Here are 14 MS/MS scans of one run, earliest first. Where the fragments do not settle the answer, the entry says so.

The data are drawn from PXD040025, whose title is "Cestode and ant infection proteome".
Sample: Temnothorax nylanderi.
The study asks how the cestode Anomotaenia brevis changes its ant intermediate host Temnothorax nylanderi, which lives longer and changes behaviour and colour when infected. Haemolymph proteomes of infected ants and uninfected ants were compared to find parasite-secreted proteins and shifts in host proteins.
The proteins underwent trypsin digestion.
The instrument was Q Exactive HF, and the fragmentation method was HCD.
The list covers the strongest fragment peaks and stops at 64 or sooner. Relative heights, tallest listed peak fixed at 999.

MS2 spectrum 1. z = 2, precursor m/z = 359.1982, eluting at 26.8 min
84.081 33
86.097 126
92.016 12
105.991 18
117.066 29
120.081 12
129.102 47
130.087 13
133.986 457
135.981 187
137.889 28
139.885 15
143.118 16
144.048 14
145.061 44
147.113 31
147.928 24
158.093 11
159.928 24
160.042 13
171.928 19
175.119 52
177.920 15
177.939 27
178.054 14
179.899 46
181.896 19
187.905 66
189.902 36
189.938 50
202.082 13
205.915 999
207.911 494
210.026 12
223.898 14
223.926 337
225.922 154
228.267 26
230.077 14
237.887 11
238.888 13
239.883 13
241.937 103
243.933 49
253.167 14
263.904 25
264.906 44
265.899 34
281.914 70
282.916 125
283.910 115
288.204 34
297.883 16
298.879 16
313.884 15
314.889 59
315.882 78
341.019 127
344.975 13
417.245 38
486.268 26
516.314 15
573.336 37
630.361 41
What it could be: {"SGGVELR": "45%", "SGGVEIR": "45%"}
Neutral mass: 716.382 Da
Fragment ions (first sequence):
84.081 33 ?
86.097 126 imm L/I
92.016 12 ?
105.991 18 ?
117.066 29 a2
120.081 12 ?
129.102 47 ?
130.087 13 ?
133.986 457 ?
135.981 187 ?
137.889 28 ?
139.885 15 ?
143.118 16 ?
144.048 14 ?
145.061 44 b2
147.113 31 ?
147.928 24 ?
158.093 11 y1-NH3
159.928 24 ?
160.042 13 ?
171.928 19 ?
175.119 52 y1
177.920 15 ?
177.939 27 ?
178.054 14 ?
179.899 46 ?
181.896 19 ?
187.905 66 ?
189.902 36 ?
189.938 50 ?
202.082 13 b3
205.915 999 ?
207.911 494 ?
210.026 12 ?
223.898 14 ?
223.926 337 ?
225.922 154 ?
228.267 26 ?
230.077 14 ?
237.887 11 ?
238.888 13 ?
239.883 13 ?
241.937 103 ?
243.933 49 ?
253.167 14 ?
263.904 25 ?
264.906 44 ?
265.899 34 ?
281.914 70 ?
282.916 125 ?
283.910 115 ?
288.204 34 y2
297.883 16 ?
298.879 16 ?
313.884 15 ?
314.889 59 ?
315.882 78 ?
341.019 127 ?
344.975 13 ?
417.245 38 y3
486.268 26 ?
516.314 15 y4
573.336 37 y5
630.361 41 y6

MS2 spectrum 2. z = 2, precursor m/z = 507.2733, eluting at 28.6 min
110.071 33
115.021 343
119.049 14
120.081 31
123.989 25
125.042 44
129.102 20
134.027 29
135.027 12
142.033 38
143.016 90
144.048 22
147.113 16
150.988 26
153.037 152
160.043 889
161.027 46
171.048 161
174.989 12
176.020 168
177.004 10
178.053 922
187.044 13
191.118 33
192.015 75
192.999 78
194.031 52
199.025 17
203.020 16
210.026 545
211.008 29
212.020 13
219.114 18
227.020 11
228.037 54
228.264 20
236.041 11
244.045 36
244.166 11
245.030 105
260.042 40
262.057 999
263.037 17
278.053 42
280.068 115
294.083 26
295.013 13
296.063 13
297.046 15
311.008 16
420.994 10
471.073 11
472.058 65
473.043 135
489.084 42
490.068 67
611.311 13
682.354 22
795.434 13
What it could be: {"AFIAHETPK": "90%"}
Precursor mass error: -2.1 ppm
Explained intensity: 4%
Neutral mass: 1012.532 Da
Residues whose order the peaks leave open: A1-F2, H5-T7
Fragment ions:
110.071 33 imm H
115.021 343 ?
119.049 14 ?
120.081 31 imm F
123.989 25 ?
125.042 44 ?
129.102 20 y1-H2O
134.027 29 ?
135.027 12 ?
142.033 38 ?
143.016 90 ?
144.048 22 ?
147.113 16 y1
150.988 26 ?
153.037 152 ?
160.043 889 ?
161.027 46 ?
171.048 161 ?
174.989 12 ?
176.020 168 ?
177.004 10 ?
178.053 922 ?
187.044 13 ?
191.118 33 a2
192.015 75 ?
192.999 78 ?
194.031 52 ?
199.025 17 ?
203.020 16 ?
210.026 545 ?
211.008 29 ?
212.020 13 ?
219.114 18 b2
227.020 11 ?
228.037 54 ?
228.264 20 ?
236.041 11 ?
244.045 36 ?
244.166 11 y2
245.030 105 ?
260.042 40 ?
262.057 999 ?
263.037 17 ?
278.053 42 ?
280.068 115 ?
294.083 26 ?
295.013 13 ?
296.063 13 ?
297.046 15 ?
311.008 16 ?
420.994 10 ?
471.073 11 ?
472.058 65 ?
473.043 135 ?
489.084 42 ?
490.068 67 ?
611.311 13 y5
682.354 22 y6
795.434 13 y7

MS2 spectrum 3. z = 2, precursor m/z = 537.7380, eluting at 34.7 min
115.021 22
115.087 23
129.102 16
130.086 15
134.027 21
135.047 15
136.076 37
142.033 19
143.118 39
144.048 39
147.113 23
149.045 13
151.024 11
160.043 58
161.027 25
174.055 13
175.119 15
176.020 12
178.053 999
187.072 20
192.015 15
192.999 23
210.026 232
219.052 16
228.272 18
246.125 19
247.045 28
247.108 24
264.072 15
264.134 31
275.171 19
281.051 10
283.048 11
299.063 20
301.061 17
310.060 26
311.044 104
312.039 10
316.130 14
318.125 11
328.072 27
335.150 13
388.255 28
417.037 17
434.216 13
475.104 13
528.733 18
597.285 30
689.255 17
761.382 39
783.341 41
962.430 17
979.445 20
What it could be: {"QYGEYVC[+57.0215]R": "90%"}
Precursor mass error: +1.3 ppm
Explained intensity: 9%
Neutral mass: 1073.461 Da
Residues whose order the peaks leave open: Q1-Y2, G3-E4
Fragment ions:
115.021 22 ?
115.087 23 ?
129.102 16 ?
130.086 15 ?
134.027 21 ?
135.047 15 ?
136.076 37 imm Y
142.033 19 ?
143.118 39 ?
144.048 39 ?
147.113 23 ?
149.045 13 ?
151.024 11 ?
160.043 58 ?
161.027 25 ?
174.055 13 ?
175.119 15 y1
176.020 12 ?
178.053 999 ?
187.072 20 ?
192.015 15 ?
192.999 23 ?
210.026 232 ?
219.052 16 ?
228.272 18 ?
246.125 19 ?
247.045 28 ?
247.108 24 ?
264.072 15 ?
264.134 31 a2
275.171 19 ?
281.051 10 ?
283.048 11 ?
299.063 20 ?
301.061 17 ?
310.060 26 ?
311.044 104 ?
312.039 10 ?
316.130 14 ?
318.125 11 y2-NH3
328.072 27 ?
335.150 13 y2
388.255 28 ?
417.037 17 ?
434.216 13 y3
475.104 13 ?
528.733 18 parent-H2O++
597.285 30 y4
689.255 17 ?
761.382 39 ?
783.341 41 y6
962.430 17 ?
979.445 20 ?

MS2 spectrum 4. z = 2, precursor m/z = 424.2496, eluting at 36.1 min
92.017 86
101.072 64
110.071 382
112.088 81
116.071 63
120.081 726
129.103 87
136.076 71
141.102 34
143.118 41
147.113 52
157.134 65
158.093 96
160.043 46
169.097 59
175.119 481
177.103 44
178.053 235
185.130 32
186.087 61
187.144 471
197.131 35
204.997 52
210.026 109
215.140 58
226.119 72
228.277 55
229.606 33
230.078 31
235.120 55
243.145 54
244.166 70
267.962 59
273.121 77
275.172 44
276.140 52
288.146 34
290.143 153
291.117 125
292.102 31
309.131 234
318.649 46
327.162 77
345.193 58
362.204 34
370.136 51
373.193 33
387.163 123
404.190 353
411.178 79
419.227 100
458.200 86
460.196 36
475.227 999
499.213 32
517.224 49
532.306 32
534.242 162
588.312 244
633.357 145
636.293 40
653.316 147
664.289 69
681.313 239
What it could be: {"TITIGSAGK": "90%"}
Precursor mass error: +4.2 ppm
Explained intensity: 13%
Neutral mass: 846.485 Da
Residues whose order the peaks leave open: T1-I2, A7-G8
Fragment ions:
92.017 86 ?
101.072 64 ?
110.071 382 ?
112.088 81 ?
116.071 63 ?
120.081 726 ?
129.103 87 y1-H2O
136.076 71 ?
141.102 34 ?
143.118 41 ?
147.113 52 y1
157.134 65 ?
158.093 96 ?
160.043 46 ?
169.097 59 ?
175.119 481 ?
177.103 44 ?
178.053 235 ?
185.130 32 ?
186.087 61 ?
187.144 471 a2
197.131 35 b2-H2O
204.997 52 ?
210.026 109 ?
215.140 58 b2
226.119 72 ?
228.277 55 ?
229.606 33 ?
230.078 31 ?
235.120 55 ?
243.145 54 ?
244.166 70 ?
267.962 59 ?
273.121 77 ?
275.172 44 y3
276.140 52 ?
288.146 34 ?
290.143 153 ?
291.117 125 ?
292.102 31 ?
309.131 234 ?
318.649 46 ?
327.162 77 ?
345.193 58 ?
362.204 34 y4
370.136 51 ?
373.193 33 ?
387.163 123 ?
404.190 353 ?
411.178 79 ?
419.227 100 y5
458.200 86 ?
460.196 36 ?
475.227 999 ?
499.213 32 ?
517.224 49 ?
532.306 32 y6
534.242 162 ?
588.312 244 ?
633.357 145 y7
636.293 40 ?
653.316 147 ?
664.289 69 ?
681.313 239 ?

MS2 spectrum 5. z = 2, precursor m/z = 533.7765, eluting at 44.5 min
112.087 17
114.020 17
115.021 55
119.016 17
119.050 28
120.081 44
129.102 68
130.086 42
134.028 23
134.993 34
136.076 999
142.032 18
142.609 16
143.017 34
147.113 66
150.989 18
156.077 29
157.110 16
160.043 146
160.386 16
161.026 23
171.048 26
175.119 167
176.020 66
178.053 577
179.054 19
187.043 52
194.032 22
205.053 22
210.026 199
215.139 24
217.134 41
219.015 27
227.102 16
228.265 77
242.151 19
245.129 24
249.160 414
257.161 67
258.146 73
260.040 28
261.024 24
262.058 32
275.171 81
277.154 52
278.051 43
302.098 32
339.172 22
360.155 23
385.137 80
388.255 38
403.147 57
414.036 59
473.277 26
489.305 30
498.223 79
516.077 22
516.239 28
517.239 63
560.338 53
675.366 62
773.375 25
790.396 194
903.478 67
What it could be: {"YLDDATLQK": "99%"}
Precursor mass error: +3.9 ppm
Explained intensity: 50%
Neutral mass: 1065.538 Da
Residues whose order the peaks leave open: none
Fragment ions:
112.087 17 ?
114.020 17 ?
115.021 55 ?
119.016 17 ?
119.050 28 ?
120.081 44 ?
129.102 68 y1-H2O
130.086 42 y1-NH3
134.028 23 ?
134.993 34 ?
136.076 999 imm Y
142.032 18 ?
142.609 16 ?
143.017 34 ?
147.113 66 y1
150.989 18 ?
156.077 29 ?
157.110 16 ?
160.043 146 ?
160.386 16 ?
161.026 23 ?
171.048 26 ?
175.119 167 ?
176.020 66 ?
178.053 577 ?
179.054 19 ?
187.043 52 ?
194.032 22 ?
205.053 22 ?
210.026 199 ?
215.139 24 internal TL
217.134 41 ?
219.015 27 ?
227.102 16 ?
228.265 77 ?
242.151 19 internal LQ
245.129 24 ?
249.160 414 a2
257.161 67 y2-H2O
258.146 73 y2-NH3
260.040 28 ?
261.024 24 ?
262.058 32 ?
275.171 81 y2
277.154 52 b2
278.051 43 ?
302.098 32 internal DDA
339.172 22 ?
360.155 23 ?
385.137 80 ?
388.255 38 y3
403.147 57 internal DDAT
414.036 59 ?
473.277 26 ?
489.305 30 y4
498.223 79 ?
516.077 22 ?
516.239 28 ?
517.239 63 ?
560.338 53 y5
675.366 62 y6
773.375 25 ?
790.396 194 y7
903.478 67 y8

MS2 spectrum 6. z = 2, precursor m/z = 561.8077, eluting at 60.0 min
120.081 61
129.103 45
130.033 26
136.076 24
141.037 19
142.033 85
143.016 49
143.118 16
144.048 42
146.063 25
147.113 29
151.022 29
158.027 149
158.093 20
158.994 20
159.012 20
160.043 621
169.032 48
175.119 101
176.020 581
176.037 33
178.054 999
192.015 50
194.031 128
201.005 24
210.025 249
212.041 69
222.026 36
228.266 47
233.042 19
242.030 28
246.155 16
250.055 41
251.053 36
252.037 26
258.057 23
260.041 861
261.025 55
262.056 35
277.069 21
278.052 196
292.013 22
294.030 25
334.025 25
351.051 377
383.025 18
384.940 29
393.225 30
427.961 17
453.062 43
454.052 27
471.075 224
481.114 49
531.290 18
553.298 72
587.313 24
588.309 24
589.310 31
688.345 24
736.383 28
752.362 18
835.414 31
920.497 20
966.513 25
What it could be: {"RSEAPFFIR": "90%"}
Precursor mass error: +2.4 ppm
Explained intensity: 5%
Neutral mass: 1121.601 Da
Residues whose order the peaks leave open: S2-F6
Fragment ions:
120.081 61 imm F
129.103 45 ?
130.033 26 ?
136.076 24 ?
141.037 19 ?
142.033 85 ?
143.016 49 ?
143.118 16 ?
144.048 42 ?
146.063 25 ?
147.113 29 ?
151.022 29 ?
158.027 149 ?
158.093 20 y1-NH3
158.994 20 ?
159.012 20 ?
160.043 621 ?
169.032 48 ?
175.119 101 y1
176.020 581 ?
176.037 33 ?
178.054 999 ?
192.015 50 ?
194.031 128 ?
201.005 24 ?
210.025 249 ?
212.041 69 ?
222.026 36 ?
228.266 47 ?
233.042 19 ?
242.030 28 ?
246.155 16 ?
250.055 41 ?
251.053 36 ?
252.037 26 ?
258.057 23 ?
260.041 861 ?
261.025 55 ?
262.056 35 ?
277.069 21 ?
278.052 196 ?
292.013 22 ?
294.030 25 ?
334.025 25 ?
351.051 377 ?
383.025 18 ?
384.940 29 ?
393.225 30 ?
427.961 17 ?
453.062 43 ?
454.052 27 ?
471.075 224 ?
481.114 49 ?
531.290 18 ?
553.298 72 parent-NH3++
587.313 24 ?
588.309 24 ?
589.310 31 ?
688.345 24 b6
736.383 28 ?
752.362 18 ?
835.414 31 b7
920.497 20 ?
966.513 25 y8

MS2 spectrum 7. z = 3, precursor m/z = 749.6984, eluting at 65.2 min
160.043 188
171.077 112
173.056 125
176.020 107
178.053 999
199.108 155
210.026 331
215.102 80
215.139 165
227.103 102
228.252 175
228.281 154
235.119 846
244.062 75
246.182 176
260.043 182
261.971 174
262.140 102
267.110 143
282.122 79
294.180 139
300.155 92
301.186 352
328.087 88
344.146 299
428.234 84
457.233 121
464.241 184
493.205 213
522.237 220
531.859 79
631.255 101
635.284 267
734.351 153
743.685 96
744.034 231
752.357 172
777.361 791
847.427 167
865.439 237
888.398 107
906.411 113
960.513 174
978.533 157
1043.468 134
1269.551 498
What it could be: {"HPTTIDSLLPEHEPTDTTDK": "90%"}
Precursor mass error: +1.4 ppm
Explained intensity: 58%
Neutral mass: 2246.073 Da
Residues whose order the peaks leave open: H1-P2, T3-S7, P10-E11, P14-D16, D19-K20
Fragment ions:
160.043 188 ?
171.077 112 ?
173.056 125 ?
176.020 107 ?
178.053 999 ?
199.108 155 internal PT
210.026 331 ?
215.102 80 ?
215.139 165 internal TI
227.103 102 internal PE
228.252 175 ?
228.281 154 ?
235.119 846 b2
244.062 75 ?
246.182 176 ?
260.043 182 ?
261.971 174 ?
262.140 102 y2
267.110 143 internal EH
282.122 79 ?
294.180 139 ?
300.155 92 internal PTT
301.186 352 ?
328.087 88 ?
344.146 299 ?
428.234 84 ?
457.233 121 ?
464.241 184 y4
493.205 213 internal PEHE
522.237 220 y9++
531.859 79 ?
631.255 101 internal PTDTTD
635.284 267 y11++
734.351 153 b7-H2O
743.685 96 parent-H2O+++
744.034 231 parent-NH3+++
752.357 172 b7
777.361 791 y7
847.427 167 b8-H2O
865.439 237 b8
888.398 107 y8-H2O
906.411 113 y8
960.513 174 b9-H2O
978.533 157 b9
1043.468 134 y9
1269.551 498 y11

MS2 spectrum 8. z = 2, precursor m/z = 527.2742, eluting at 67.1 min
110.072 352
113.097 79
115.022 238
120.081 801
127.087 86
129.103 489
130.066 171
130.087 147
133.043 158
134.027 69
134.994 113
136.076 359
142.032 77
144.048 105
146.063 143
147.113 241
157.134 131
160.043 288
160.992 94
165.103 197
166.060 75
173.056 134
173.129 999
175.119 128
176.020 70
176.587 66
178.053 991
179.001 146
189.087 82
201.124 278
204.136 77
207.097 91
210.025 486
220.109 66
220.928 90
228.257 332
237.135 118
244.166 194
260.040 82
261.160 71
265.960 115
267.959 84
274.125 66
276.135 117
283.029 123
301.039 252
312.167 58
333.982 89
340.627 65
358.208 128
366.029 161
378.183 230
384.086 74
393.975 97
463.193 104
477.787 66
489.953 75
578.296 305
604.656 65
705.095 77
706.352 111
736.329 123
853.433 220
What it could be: {"SIFQSIC[+57.0215]AK": "98%"}
Precursor mass error: +1.3 ppm
Explained intensity: 34%
Neutral mass: 1052.534 Da
Residues whose order the peaks leave open: S1-I2, S5-I6, C7-A8
Fragment ions:
110.072 352 ?
113.097 79 ?
115.022 238 ?
120.081 801 imm F
127.087 86 ?
129.103 489 y1-H2O
130.066 171 ?
130.087 147 y1-NH3
133.043 158 imm C(cam)
134.027 69 ?
134.994 113 ?
136.076 359 ?
142.032 77 ?
144.048 105 ?
146.063 143 ?
147.113 241 y1
157.134 131 ?
160.043 288 ?
160.992 94 ?
165.103 197 ?
166.060 75 ?
173.056 134 ?
173.129 999 a2
175.119 128 ?
176.020 70 ?
176.587 66 ?
178.053 991 ?
179.001 146 ?
189.087 82 ?
201.124 278 b2
204.136 77 ?
207.097 91 ?
210.025 486 ?
220.109 66 ?
220.928 90 ?
228.257 332 ?
237.135 118 ?
244.166 194 ?
260.040 82 ?
261.160 71 ?
265.960 115 ?
267.959 84 ?
274.125 66 ?
276.135 117 ?
283.029 123 ?
301.039 252 ?
312.167 58 ?
333.982 89 ?
340.627 65 ?
358.208 128 ?
366.029 161 ?
378.183 230 y3
384.086 74 ?
393.975 97 ?
463.193 104 ?
477.787 66 ?
489.953 75 ?
578.296 305 y5
604.656 65 ?
705.095 77 ?
706.352 111 y6
736.329 123 ?
853.433 220 y7

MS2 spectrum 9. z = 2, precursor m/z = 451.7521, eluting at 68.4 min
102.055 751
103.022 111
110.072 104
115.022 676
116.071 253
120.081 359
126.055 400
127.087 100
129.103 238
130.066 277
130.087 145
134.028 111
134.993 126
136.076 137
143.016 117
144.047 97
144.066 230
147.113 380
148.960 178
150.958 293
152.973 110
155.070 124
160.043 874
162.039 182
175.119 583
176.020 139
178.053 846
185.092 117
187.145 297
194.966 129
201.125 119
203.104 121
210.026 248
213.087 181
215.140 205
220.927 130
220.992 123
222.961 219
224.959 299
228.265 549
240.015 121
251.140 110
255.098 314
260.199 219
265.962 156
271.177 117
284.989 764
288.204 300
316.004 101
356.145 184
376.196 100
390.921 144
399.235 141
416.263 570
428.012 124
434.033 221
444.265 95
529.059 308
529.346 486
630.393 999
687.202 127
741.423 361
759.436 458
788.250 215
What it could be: {"[+42.0106]-TETLQLR": "99%"}
Precursor mass error: +3.0 ppm
Explained intensity: 33%
Neutral mass: 901.490 Da
Residues whose order the peaks leave open: none
Fragment ions:
102.055 751 imm E
103.022 111 ?
110.072 104 ?
115.022 676 ?
116.071 253 a1
120.081 359 ?
126.055 400 ?
127.087 100 ?
129.103 238 ?
130.066 277 ?
130.087 145 ?
134.028 111 ?
134.993 126 ?
136.076 137 ?
143.016 117 ?
144.047 97 ?
144.066 230 b1
147.113 380 ?
148.960 178 ?
150.958 293 ?
152.973 110 ?
155.070 124 ?
160.043 874 ?
162.039 182 ?
175.119 583 y1
176.020 139 ?
178.053 846 ?
185.092 117 ?
187.145 297 ?
194.966 129 ?
201.125 119 ?
203.104 121 ?
210.026 248 ?
213.087 181 ?
215.140 205 ?
220.927 130 ?
220.992 123 ?
222.961 219 ?
224.959 299 ?
228.265 549 ?
240.015 121 ?
251.140 110 ?
255.098 314 b2-H2O
260.199 219 ?
265.962 156 ?
271.177 117 y2-NH3
284.989 764 ?
288.204 300 y2
316.004 101 ?
356.145 184 b3-H2O
376.196 100 ?
390.921 144 ?
399.235 141 y3-NH3
416.263 570 y3
428.012 124 ?
434.033 221 ?
444.265 95 ?
529.059 308 ?
529.346 486 y4
630.393 999 y5
687.202 127 ?
741.423 361 y6-H2O
759.436 458 y6
788.250 215 ?

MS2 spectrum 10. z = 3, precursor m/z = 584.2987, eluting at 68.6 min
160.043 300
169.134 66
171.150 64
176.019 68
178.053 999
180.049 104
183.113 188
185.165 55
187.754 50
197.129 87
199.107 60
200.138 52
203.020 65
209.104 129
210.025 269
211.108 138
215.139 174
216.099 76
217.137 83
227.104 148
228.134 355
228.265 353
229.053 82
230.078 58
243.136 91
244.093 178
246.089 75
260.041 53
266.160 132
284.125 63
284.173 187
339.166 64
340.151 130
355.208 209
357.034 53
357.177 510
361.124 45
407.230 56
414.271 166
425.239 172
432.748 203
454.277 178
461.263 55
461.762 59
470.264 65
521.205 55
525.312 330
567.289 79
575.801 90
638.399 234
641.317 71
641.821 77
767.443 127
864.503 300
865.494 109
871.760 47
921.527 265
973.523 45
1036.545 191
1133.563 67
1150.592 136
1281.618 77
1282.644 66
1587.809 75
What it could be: {"LNEIMNDGPELAVAHK": "99%"}
Precursor mass error: +1.3 ppm
Explained intensity: 59%
Neutral mass: 1749.874 Da
Residues whose order the peaks leave open: L1-N2, H15-K16
Fragment ions:
160.043 300 ?
169.134 66 ?
171.150 64 ?
176.019 68 ?
178.053 999 ?
180.049 104 ?
183.113 188 ?
185.165 55 ?
187.754 50 ?
197.129 87 ?
199.107 60 internal PE-CO
200.138 52 a2
203.020 65 ?
209.104 129 internal AH
210.025 269 ?
211.108 138 b2-NH3
215.139 174 internal EI-CO
216.099 76 internal NE-CO
217.137 83 ?
227.104 148 internal PE
228.134 355 b2
228.265 353 ?
229.053 82 ?
230.078 58 internal ND
243.136 91 internal EI
244.093 178 internal NE
246.089 75 internal MN
260.041 53 ?
266.160 132 y2-H2O
284.125 63 internal GPE
284.173 187 y2
339.166 64 b3-H2O
340.151 130 b3-NH3
355.208 209 y3
357.034 53 ?
357.177 510 b3
361.124 45 ?
407.230 56 ?
414.271 166 ?
425.239 172 ?
432.748 203 y8++
454.277 178 y4
461.263 55 y9++
461.762 59 y9++ iso1
470.264 65 b4
521.205 55 ?
525.312 330 y5
567.289 79 y11-NH3++
575.801 90 y11++
638.399 234 y6
641.317 71 y12++
641.821 77 y12++ iso1
767.443 127 y7
864.503 300 y8
865.494 109 ?
871.760 47 ?
921.527 265 y9
973.523 45 ?
1036.545 191 y10
1133.563 67 y11-NH3
1150.592 136 y11
1281.618 77 y12
1282.644 66 ?
1587.809 75 ?

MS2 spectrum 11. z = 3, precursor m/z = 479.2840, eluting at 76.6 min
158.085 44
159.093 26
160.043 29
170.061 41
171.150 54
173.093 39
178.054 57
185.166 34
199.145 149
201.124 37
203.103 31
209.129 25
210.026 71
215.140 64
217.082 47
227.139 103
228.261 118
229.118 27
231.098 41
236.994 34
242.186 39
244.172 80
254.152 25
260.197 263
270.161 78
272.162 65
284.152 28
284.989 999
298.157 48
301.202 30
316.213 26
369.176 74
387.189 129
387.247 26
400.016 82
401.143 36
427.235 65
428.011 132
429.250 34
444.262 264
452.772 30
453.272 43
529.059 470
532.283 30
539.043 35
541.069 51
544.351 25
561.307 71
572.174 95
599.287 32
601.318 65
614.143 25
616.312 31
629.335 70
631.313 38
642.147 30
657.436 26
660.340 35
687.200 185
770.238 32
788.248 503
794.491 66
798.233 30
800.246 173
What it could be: {"ATEVIQHLNGLLK": "85%"}
Precursor mass error: +7.4 ppm
Explained intensity: 9%
Neutral mass: 1434.830 Da
Residues whose order the peaks leave open: A1-T2, E3-Q6, N9-G10, L12-K13
Fragment ions:
158.085 44 ?
159.093 26 ?
160.043 29 ?
170.061 41 ?
171.150 54 ?
173.093 39 b2
178.054 57 ?
185.166 34 ?
199.145 149 ?
201.124 37 ?
203.103 31 ?
209.129 25 ?
210.026 71 ?
215.140 64 ?
217.082 47 ?
227.139 103 ?
228.261 118 ?
229.118 27 ?
231.098 41 ?
236.994 34 ?
242.186 39 y2-H2O
244.172 80 ?
254.152 25 ?
260.197 263 y2
270.161 78 ?
272.162 65 ?
284.152 28 ?
284.989 999 ?
298.157 48 ?
301.202 30 ?
316.213 26 ?
369.176 74 ?
387.189 129 ?
387.247 26 ?
400.016 82 ?
401.143 36 ?
427.235 65 ?
428.011 132 ?
429.250 34 ?
444.262 264 ?
452.772 30 ?
453.272 43 y8-NH3++
529.059 470 ?
532.283 30 b10++
539.043 35 ?
541.069 51 ?
544.351 25 y5
561.307 71 ?
572.174 95 ?
599.287 32 ?
601.318 65 ?
614.143 25 ?
616.312 31 ?
629.335 70 ?
631.313 38 ?
642.147 30 ?
657.436 26 y6
660.340 35 ?
687.200 185 ?
770.238 32 ?
788.248 503 ?
794.491 66 y7
798.233 30 ?
800.246 173 ?

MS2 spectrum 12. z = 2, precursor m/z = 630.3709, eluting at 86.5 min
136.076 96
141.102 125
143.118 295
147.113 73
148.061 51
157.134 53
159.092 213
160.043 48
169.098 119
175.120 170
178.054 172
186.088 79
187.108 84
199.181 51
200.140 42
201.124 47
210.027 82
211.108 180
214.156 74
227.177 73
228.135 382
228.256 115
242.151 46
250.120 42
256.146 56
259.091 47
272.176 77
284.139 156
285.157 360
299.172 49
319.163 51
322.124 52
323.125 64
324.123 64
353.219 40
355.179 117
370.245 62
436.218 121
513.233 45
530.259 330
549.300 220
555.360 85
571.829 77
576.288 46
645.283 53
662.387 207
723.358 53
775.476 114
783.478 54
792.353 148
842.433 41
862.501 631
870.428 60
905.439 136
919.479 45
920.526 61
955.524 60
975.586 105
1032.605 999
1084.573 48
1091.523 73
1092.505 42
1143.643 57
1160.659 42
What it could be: {"VQGISLILSSSR": "99%"}
Precursor mass error: +2.2 ppm
Explained intensity: 51%
Neutral mass: 1258.727 Da
Residues whose order the peaks leave open: none
Fragment ions:
136.076 96 ?
141.102 125 ?
143.118 295 ?
147.113 73 ?
148.061 51 ?
157.134 53 ?
159.092 213 ?
160.043 48 ?
169.098 119 ?
175.120 170 y1
178.054 172 ?
186.088 79 internal QG
187.108 84 ?
199.181 51 internal LI-CO
200.140 42 a2
201.124 47 internal IS
210.027 82 ?
211.108 180 b2-NH3
214.156 74 ?
227.177 73 internal LI
228.135 382 b2
228.256 115 ?
242.151 46 ?
250.120 42 ?
256.146 56 ?
259.091 47 ?
272.176 77 ?
284.139 156 ?
285.157 360 b3
299.172 49 internal QGI
319.163 51 ?
322.124 52 ?
323.125 64 ?
324.123 64 ?
353.219 40 ?
355.179 117 ?
370.245 62 ?
436.218 121 y4
513.233 45 ?
530.259 330 ?
549.300 220 y5
555.360 85 ?
571.829 77 y11-H2O++
576.288 46 ?
645.283 53 ?
662.387 207 y6
723.358 53 ?
775.476 114 y7
783.478 54 ?
792.353 148 ?
842.433 41 ?
862.501 631 y8
870.428 60 ?
905.439 136 ?
919.479 45 ?
920.526 61 ?
955.524 60 ?
975.586 105 y9
1032.605 999 y10
1084.573 48 ?
1091.523 73 ?
1092.505 42 ?
1143.643 57 y11-NH3
1160.659 42 y11

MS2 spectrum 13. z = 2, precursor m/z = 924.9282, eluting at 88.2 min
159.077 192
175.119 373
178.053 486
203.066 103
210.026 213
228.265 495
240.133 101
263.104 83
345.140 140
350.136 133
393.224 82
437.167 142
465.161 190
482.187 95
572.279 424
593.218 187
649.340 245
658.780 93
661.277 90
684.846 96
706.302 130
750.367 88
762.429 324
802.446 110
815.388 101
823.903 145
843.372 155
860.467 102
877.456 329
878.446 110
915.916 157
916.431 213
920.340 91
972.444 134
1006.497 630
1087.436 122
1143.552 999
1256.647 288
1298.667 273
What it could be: {"SDFDQLHEDIQQAFR": "99%"}
Precursor mass error: -1.1 ppm
Explained intensity: 67%
Neutral mass: 1847.842 Da
Residues whose order the peaks leave open: S1-D2, A13-F14
Fragment ions:
159.077 192 ?
175.119 373 y1
178.053 486 ?
203.066 103 b2
210.026 213 ?
228.265 495 ?
240.133 101 ?
263.104 83 internal DF
345.140 140 ?
350.136 133 b3
393.224 82 y3
437.167 142 a4
465.161 190 b4
482.187 95 ?
572.279 424 y9++
593.218 187 b5
649.340 245 y5
658.780 93 ?
661.277 90 ?
684.846 96 ?
706.302 130 b6
750.367 88 y12++
762.429 324 y6
802.446 110 ?
815.388 101 y13-NH3++
823.903 145 y13++
843.372 155 b7
860.467 102 ?
877.456 329 y7
878.446 110 ?
915.916 157 parent-H2O++
916.431 213 parent-NH3++
920.340 91 ?
972.444 134 ?
1006.497 630 y8
1087.436 122 b9
1143.552 999 y9
1256.647 288 y10
1298.667 273 ?

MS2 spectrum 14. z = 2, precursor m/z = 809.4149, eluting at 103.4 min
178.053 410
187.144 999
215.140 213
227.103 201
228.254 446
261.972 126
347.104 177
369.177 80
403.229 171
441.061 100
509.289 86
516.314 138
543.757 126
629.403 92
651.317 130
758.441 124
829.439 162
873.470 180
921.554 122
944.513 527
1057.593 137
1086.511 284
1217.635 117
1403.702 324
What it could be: {"TIGEC[+57.0215]LADELINAAK": "99%"}
Precursor mass error: +4.5 ppm
Explained intensity: 58%
Neutral mass: 1616.815 Da
Residues whose order the peaks leave open: T1-I2, G3-E4, N12-K15
Fragment ions:
178.053 410 ?
187.144 999 a2
215.140 213 b2
227.103 201 ?
228.254 446 ?
261.972 126 ?
347.104 177 internal GEC[+57.0215]
369.177 80 ?
403.229 171 y4
441.061 100 ?
509.289 86 ?
516.314 138 y5
543.757 126 ?
629.403 92 y6
651.317 130 ?
758.441 124 y7
829.439 162 ?
873.470 180 y8
921.554 122 ?
944.513 527 y9
1057.593 137 y10
1086.511 284 ?
1217.635 117 y11
1403.702 324 y13